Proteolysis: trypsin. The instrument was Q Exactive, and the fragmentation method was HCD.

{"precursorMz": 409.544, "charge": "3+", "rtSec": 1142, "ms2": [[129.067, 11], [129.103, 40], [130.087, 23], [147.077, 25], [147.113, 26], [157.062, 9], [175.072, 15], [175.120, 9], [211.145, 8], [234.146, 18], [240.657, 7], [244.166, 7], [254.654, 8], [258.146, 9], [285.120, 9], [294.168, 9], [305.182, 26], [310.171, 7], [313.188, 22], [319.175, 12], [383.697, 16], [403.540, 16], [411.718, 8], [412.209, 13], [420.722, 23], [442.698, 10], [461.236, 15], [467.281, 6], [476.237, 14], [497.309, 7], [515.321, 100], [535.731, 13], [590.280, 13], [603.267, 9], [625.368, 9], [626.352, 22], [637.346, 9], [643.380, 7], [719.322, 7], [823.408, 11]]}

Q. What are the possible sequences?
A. HRLTEEGQEK, very high

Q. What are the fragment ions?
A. 147.113 y1 | 461.236 y4 | 590.280 y5 | 719.322 y6 | 294.168 b2 | 254.654 b4++ | 637.346 b5 | 319.175 b5++ | 383.697 b6++ | 823.408 b7 | 412.209 b7++ | 476.237 b8++ | 129.103 y1-H2O | 130.087 y1-NH3 | 258.146 y2-H2O | 310.171 b5-H2O++ | 403.540 precursor-H2O+++

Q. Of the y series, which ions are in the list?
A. y1, y4, y5 and y6.

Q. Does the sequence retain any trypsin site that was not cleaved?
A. 1, after R2.